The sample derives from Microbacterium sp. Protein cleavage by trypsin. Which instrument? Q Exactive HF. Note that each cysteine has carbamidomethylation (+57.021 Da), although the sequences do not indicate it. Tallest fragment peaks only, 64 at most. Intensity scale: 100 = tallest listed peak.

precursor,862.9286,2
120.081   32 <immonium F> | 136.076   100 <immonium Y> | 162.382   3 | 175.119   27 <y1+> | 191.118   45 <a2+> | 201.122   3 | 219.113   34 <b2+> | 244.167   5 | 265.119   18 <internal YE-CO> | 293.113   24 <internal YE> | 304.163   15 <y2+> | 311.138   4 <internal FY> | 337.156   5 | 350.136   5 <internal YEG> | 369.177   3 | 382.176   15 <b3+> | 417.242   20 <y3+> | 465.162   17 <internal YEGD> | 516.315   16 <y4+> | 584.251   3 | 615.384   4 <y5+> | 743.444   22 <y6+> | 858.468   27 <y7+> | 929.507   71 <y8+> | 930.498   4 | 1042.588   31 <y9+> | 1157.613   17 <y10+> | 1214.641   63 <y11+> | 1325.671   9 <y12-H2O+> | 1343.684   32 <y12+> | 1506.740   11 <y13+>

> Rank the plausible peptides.
AFYEGDIADQVVLER
Posterior probability: 0.99

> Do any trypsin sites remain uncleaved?
It has none.

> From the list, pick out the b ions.
b2 and b3.

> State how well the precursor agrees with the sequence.
Calculated m/z 862.9281 implies an error of +0.5 ppm.